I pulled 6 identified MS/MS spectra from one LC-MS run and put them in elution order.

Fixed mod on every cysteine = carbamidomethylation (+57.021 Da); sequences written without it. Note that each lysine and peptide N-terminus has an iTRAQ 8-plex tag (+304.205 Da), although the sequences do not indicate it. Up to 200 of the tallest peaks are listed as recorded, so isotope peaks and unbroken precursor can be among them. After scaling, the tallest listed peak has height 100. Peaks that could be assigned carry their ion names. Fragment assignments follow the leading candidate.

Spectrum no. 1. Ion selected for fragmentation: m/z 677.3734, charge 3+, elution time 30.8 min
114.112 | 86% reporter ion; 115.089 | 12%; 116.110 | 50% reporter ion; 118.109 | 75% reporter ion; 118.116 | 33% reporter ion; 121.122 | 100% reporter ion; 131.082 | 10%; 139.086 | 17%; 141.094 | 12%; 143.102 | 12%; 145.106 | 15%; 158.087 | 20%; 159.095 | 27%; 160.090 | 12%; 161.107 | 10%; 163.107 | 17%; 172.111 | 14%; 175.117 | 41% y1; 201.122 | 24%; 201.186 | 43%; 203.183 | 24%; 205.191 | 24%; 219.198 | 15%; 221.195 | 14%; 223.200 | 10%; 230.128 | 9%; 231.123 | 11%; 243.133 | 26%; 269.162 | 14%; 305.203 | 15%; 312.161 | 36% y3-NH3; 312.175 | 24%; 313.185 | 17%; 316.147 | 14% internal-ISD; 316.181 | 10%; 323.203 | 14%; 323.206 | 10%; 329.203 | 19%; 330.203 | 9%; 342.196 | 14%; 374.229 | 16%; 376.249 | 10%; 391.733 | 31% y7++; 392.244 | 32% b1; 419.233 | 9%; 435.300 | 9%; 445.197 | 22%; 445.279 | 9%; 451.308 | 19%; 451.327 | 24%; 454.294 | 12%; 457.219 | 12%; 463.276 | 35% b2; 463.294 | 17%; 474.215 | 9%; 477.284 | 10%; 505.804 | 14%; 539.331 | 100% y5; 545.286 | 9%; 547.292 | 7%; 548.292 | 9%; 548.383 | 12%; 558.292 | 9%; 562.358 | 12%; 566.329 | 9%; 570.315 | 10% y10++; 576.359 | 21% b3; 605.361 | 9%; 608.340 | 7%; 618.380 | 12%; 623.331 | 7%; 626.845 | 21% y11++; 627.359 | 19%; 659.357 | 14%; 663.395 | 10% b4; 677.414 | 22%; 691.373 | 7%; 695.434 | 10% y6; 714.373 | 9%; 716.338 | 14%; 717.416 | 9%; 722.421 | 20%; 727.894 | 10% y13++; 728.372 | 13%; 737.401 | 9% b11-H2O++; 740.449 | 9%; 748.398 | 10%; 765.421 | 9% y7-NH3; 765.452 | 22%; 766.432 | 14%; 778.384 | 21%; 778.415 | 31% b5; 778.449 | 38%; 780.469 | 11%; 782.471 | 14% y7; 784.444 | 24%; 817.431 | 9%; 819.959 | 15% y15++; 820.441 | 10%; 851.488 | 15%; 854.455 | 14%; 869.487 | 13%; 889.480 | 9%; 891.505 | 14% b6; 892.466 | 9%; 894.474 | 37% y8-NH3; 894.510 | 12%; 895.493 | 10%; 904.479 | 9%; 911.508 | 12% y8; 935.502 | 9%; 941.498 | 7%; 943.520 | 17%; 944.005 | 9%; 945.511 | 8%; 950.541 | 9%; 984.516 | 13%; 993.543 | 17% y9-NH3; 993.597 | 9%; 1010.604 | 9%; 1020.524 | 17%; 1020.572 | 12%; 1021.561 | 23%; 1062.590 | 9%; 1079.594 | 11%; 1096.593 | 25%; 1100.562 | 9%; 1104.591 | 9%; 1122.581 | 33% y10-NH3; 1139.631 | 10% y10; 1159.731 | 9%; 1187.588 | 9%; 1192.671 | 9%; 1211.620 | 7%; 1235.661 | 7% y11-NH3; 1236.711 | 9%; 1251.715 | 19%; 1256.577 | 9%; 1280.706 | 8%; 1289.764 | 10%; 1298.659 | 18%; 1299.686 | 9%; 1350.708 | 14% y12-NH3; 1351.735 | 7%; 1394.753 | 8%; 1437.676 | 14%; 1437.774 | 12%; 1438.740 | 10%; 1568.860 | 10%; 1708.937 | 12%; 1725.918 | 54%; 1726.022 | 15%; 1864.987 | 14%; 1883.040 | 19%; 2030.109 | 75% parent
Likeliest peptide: SAISDIEVESRPLPGR - high, 99%
Elemental formula: C80[13C]7H148N25[15N]O29; Theoretical neutral mass: 2029.1111 Da; Backbone bonds with an ion: 11 of 15; Taxon: Felis catus; Precursor neutral mass: 2029.098 Da

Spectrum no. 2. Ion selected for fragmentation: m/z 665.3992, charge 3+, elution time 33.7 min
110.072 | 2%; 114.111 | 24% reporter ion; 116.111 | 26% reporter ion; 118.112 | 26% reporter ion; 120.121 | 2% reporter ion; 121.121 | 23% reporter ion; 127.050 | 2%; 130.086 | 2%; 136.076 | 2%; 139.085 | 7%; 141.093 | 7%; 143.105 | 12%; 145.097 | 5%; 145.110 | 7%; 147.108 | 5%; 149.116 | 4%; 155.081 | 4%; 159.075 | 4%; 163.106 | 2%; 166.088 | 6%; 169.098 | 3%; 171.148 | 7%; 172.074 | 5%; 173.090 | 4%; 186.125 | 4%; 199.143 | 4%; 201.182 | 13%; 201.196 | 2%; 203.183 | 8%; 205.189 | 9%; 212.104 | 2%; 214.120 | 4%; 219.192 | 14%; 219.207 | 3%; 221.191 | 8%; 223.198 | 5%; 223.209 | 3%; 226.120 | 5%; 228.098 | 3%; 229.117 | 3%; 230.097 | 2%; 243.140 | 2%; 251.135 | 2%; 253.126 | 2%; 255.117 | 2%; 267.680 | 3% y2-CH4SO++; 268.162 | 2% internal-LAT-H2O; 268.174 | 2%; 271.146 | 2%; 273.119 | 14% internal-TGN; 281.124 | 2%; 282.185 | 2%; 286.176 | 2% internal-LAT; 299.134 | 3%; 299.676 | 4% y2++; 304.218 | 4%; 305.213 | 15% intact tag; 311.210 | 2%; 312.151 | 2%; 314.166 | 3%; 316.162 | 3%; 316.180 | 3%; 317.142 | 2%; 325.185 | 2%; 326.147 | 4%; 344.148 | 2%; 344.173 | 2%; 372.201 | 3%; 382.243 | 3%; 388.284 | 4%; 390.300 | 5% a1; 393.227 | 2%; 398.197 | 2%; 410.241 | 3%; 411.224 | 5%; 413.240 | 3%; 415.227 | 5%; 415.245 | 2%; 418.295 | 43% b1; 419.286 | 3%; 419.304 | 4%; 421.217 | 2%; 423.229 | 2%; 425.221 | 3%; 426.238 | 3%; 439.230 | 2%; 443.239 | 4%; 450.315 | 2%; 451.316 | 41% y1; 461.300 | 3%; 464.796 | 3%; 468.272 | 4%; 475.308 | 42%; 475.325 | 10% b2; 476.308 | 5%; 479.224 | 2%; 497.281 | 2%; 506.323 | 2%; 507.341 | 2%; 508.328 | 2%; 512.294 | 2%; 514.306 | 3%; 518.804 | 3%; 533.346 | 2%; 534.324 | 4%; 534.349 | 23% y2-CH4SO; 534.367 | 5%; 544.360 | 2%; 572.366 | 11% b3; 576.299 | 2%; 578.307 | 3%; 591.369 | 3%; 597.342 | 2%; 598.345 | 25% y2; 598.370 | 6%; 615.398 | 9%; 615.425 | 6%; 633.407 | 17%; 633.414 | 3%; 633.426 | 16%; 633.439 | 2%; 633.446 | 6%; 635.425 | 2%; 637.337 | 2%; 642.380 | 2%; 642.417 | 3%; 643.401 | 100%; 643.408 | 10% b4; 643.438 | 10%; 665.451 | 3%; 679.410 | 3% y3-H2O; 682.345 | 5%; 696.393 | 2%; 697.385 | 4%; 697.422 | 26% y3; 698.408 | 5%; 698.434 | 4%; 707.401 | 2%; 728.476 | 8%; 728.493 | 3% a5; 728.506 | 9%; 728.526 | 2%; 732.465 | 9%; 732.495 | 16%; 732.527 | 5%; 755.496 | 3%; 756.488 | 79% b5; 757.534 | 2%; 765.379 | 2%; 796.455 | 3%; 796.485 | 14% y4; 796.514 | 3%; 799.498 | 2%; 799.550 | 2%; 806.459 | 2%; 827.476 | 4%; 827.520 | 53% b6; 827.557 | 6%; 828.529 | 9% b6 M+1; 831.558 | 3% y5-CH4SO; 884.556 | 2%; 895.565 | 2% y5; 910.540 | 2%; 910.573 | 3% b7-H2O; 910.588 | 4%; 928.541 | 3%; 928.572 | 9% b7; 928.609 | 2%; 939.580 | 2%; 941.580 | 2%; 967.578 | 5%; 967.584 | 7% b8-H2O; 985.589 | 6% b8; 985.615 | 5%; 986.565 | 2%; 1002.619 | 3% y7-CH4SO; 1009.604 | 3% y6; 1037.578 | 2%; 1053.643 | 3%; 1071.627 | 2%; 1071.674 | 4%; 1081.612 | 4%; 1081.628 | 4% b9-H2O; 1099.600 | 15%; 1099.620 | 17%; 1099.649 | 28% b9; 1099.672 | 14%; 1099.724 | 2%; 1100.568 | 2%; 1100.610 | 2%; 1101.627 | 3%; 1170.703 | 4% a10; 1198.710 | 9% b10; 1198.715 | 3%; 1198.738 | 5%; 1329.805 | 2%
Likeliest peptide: LGPALATGNVVVM(ox)K - high, 99%
Elemental formula: C75[13C]14H156N22[15N]2O24S; Theoretical neutral mass: 1993.1855 Da; Backbone bonds with an ion: 13 of 13; Taxon: Felis catus; Precursor neutral mass: 1993.176 Da

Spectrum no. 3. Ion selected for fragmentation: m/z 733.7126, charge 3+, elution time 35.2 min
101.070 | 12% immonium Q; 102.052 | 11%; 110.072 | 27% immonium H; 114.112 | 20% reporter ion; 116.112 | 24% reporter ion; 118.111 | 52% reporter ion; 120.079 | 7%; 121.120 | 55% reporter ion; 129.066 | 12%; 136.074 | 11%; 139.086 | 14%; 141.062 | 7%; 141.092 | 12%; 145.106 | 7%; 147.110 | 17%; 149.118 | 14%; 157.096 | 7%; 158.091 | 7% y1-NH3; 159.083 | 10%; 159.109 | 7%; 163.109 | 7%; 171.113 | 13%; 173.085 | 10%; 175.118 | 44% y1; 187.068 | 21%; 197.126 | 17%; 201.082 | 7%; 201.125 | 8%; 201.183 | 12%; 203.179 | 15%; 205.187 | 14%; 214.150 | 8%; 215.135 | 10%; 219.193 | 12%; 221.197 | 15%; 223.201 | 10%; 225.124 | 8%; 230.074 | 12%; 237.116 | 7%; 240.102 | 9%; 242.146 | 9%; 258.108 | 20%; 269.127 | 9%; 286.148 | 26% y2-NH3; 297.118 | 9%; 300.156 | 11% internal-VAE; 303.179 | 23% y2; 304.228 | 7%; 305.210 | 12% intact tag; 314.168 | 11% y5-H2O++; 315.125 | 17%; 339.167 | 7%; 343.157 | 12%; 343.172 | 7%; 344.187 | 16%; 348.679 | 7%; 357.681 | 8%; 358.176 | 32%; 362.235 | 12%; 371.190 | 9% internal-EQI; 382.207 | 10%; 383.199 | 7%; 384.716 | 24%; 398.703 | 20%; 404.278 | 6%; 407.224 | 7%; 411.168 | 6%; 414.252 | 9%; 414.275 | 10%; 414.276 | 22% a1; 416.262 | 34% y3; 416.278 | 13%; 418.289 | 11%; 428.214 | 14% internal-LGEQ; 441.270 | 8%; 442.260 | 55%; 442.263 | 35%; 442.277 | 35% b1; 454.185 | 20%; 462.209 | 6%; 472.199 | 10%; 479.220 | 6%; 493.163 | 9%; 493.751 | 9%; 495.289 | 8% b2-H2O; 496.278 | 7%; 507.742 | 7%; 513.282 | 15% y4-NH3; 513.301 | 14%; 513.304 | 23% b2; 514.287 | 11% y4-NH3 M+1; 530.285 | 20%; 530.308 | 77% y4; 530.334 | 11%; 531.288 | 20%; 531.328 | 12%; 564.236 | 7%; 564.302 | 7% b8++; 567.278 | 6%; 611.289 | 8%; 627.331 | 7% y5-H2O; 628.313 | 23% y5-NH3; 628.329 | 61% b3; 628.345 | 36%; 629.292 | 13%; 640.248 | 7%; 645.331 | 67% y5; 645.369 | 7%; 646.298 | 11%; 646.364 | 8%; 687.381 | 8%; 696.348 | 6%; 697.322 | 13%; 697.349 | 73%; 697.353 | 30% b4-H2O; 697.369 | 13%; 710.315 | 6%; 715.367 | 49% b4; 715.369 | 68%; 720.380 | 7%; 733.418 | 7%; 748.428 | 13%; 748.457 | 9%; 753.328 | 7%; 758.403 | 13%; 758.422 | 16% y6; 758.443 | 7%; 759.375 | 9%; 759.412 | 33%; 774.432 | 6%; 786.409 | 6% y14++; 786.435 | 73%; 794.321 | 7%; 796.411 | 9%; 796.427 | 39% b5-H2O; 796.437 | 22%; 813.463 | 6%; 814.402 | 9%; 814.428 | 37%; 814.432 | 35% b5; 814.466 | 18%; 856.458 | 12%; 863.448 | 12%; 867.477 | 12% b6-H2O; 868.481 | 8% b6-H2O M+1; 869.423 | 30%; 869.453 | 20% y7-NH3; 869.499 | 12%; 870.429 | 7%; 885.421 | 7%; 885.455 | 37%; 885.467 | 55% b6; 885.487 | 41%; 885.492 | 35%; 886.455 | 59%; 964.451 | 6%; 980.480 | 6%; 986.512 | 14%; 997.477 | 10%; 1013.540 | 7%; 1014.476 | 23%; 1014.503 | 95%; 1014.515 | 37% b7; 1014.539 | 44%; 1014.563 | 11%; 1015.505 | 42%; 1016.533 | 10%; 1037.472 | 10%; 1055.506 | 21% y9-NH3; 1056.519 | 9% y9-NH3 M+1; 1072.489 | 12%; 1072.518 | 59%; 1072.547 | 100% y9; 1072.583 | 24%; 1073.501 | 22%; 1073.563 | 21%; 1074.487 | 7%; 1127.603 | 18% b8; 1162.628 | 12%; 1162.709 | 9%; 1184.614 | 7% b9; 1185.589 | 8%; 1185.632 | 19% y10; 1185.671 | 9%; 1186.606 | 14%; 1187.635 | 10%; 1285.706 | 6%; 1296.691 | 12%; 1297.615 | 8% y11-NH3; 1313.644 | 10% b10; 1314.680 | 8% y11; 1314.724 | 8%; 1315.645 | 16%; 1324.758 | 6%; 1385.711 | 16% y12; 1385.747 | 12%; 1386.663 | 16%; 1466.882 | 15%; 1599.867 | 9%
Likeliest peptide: HADSVAELGEQIDNLQR - high, 99%
Elemental formula: C85[13C]7H151N28[15N]O33; Theoretical neutral mass: 2198.1234 Da; Backbone bonds with an ion: 16 of 16; Precursor neutral mass: 2198.116 Da

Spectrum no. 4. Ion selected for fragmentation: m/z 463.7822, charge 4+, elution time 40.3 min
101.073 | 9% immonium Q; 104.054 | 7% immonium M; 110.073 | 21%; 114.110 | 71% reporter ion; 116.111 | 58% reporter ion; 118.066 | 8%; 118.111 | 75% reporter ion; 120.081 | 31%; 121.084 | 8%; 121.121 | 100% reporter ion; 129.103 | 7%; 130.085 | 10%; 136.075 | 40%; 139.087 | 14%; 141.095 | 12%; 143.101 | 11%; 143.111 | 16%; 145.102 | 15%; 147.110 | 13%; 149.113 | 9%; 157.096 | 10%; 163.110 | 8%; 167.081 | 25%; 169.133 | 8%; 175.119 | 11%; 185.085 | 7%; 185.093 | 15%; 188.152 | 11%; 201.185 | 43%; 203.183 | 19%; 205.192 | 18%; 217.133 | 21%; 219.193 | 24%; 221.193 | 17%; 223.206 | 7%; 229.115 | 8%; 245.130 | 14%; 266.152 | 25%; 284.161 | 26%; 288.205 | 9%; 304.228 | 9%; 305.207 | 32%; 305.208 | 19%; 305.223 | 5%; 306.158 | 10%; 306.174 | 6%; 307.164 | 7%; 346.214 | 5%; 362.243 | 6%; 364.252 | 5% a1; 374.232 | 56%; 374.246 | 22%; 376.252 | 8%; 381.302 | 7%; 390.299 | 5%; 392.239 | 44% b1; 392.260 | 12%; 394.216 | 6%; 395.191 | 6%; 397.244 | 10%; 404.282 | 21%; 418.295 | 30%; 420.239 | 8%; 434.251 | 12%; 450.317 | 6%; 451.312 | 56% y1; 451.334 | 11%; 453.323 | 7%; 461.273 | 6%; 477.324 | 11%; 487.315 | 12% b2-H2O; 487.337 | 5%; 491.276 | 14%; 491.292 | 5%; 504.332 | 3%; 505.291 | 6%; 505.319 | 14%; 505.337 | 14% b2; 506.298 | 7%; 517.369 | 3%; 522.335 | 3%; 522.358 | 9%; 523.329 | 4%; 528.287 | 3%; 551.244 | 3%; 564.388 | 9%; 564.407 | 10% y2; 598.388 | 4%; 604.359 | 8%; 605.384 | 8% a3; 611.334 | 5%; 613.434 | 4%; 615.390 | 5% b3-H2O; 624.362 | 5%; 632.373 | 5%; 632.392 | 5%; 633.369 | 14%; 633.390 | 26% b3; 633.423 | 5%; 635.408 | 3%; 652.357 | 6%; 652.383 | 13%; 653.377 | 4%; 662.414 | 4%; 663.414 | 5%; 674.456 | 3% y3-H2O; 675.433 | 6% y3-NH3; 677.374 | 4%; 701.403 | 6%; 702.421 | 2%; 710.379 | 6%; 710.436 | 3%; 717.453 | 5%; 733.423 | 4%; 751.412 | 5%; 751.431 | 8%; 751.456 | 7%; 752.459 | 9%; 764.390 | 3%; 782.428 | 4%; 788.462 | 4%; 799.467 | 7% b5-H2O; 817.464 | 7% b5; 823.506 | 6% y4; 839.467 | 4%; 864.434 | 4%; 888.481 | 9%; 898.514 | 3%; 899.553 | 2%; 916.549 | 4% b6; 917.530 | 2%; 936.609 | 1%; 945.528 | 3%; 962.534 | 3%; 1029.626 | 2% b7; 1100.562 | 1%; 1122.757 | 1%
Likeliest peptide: SLQPSVLMQLK - high, 99%
Elemental formula: C69[13C]14H146N20[15N]2O22S; Theoretical neutral mass: 1851.1113 Da; Backbone bonds with an ion: 8 of 10; Taxon: Felis catus; Precursor neutral mass: 1851.100 Da

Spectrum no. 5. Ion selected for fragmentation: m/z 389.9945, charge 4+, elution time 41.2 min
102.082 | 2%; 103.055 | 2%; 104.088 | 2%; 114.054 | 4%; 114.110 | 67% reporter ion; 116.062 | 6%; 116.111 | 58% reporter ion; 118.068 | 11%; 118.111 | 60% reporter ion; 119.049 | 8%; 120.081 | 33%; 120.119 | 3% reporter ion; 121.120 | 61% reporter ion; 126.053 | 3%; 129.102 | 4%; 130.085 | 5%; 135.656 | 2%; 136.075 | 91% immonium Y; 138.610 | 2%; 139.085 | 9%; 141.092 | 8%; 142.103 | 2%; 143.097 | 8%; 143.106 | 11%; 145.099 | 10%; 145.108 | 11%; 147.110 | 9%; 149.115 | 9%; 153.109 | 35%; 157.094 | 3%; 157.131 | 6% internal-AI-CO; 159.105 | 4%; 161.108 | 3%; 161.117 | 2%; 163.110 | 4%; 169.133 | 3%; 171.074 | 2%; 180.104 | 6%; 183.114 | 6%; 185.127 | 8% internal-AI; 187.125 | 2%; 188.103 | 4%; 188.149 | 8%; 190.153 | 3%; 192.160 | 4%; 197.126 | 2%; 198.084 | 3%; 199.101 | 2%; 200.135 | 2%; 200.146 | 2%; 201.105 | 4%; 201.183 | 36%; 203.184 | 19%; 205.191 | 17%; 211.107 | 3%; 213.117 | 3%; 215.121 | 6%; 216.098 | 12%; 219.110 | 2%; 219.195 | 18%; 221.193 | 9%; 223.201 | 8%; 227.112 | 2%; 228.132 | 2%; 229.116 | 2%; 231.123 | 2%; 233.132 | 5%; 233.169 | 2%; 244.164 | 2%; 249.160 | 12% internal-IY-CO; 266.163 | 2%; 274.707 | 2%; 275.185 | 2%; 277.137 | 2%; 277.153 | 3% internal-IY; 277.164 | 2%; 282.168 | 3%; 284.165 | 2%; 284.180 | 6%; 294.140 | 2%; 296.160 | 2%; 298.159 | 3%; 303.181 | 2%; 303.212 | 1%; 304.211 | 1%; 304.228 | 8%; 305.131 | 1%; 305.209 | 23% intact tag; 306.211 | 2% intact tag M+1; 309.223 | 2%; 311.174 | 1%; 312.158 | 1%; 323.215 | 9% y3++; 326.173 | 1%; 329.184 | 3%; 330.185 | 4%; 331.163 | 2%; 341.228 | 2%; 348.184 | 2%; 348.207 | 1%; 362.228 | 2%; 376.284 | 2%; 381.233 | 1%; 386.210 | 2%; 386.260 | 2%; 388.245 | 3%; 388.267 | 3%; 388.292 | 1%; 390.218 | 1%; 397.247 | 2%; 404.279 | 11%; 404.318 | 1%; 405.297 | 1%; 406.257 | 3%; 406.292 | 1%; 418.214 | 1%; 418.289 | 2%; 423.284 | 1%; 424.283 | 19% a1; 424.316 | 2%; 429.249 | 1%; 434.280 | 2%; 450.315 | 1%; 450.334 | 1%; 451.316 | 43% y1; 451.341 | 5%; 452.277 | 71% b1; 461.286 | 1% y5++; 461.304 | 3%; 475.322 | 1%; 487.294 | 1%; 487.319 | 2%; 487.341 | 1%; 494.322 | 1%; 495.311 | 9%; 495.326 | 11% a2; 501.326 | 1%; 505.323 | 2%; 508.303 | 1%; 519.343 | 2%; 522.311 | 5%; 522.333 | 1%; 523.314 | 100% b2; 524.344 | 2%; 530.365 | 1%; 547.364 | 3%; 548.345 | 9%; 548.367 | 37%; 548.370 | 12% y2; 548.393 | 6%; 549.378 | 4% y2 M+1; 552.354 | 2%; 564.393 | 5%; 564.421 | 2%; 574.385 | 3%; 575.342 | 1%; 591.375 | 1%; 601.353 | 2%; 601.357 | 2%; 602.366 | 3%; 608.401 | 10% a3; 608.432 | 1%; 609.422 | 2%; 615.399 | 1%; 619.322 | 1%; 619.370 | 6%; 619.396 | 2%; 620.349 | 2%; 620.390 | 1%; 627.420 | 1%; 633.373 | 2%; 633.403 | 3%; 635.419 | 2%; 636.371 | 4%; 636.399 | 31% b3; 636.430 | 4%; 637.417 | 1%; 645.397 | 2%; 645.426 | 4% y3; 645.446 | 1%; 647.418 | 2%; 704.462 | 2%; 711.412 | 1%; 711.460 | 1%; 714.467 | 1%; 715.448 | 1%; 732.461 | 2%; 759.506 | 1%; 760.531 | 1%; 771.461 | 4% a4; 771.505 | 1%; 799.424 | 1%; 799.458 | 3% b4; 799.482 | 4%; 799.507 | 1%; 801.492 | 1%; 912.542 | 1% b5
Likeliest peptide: FAIYLPPK - high, 99%
Elemental formula: C63[13C]14H121N15[15N]2O16; Theoretical neutral mass: 1555.9588 Da; Backbone bonds with an ion: 7 of 7; Taxon: Felis catus; Precursor neutral mass: 1555.949 Da

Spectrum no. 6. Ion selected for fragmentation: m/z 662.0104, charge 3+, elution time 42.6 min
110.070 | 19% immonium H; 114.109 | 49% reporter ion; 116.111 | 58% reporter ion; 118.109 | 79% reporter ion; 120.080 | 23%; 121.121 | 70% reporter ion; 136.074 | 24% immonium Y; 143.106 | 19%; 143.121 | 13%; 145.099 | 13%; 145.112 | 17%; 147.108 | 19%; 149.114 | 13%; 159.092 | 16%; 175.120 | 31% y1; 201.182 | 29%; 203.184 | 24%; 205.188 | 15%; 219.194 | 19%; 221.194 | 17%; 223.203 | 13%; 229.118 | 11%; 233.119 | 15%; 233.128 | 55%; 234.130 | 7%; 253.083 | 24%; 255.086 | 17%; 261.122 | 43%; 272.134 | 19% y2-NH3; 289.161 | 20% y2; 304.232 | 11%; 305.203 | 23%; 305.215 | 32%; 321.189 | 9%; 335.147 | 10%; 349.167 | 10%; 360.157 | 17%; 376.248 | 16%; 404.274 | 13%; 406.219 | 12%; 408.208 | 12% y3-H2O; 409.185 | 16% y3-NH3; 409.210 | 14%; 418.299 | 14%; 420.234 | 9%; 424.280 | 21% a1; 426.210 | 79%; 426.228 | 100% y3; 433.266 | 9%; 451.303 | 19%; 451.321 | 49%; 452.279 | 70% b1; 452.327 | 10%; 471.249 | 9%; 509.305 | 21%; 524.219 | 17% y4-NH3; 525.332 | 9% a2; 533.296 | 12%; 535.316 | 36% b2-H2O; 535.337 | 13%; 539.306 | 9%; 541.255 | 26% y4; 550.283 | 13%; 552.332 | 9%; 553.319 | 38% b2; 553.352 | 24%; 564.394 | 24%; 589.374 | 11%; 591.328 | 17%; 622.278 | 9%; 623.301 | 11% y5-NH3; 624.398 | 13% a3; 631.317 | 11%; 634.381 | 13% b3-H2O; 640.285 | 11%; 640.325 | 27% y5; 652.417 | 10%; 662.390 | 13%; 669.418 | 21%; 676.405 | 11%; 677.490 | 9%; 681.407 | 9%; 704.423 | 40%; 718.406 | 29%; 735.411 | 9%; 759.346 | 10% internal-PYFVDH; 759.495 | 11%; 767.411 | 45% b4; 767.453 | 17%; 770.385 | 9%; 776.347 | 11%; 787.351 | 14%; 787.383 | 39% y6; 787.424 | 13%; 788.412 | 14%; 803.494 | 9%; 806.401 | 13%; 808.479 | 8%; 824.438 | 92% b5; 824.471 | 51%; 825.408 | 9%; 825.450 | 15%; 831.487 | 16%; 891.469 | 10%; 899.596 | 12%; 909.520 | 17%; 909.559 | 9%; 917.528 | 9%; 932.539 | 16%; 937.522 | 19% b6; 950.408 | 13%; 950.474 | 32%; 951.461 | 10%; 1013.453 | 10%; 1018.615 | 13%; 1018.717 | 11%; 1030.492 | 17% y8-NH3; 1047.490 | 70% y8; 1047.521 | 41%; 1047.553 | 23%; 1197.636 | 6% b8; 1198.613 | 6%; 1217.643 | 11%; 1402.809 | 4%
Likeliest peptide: FTVDGIPYFVDHNR - high, 99%
Elemental formula: C85[13C]7H134N23[15N]O25; Theoretical neutral mass: 1983.0157 Da; Backbone bonds with an ion: 11 of 13; Taxon: Felis catus; Precursor neutral mass: 1983.009 Da

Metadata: Species sampled: Felis catus. Sample conditions: time: 7 days post-infection. Protein digestion was performed with trypsin. Instrument of acquisition: TripleTOF 5600.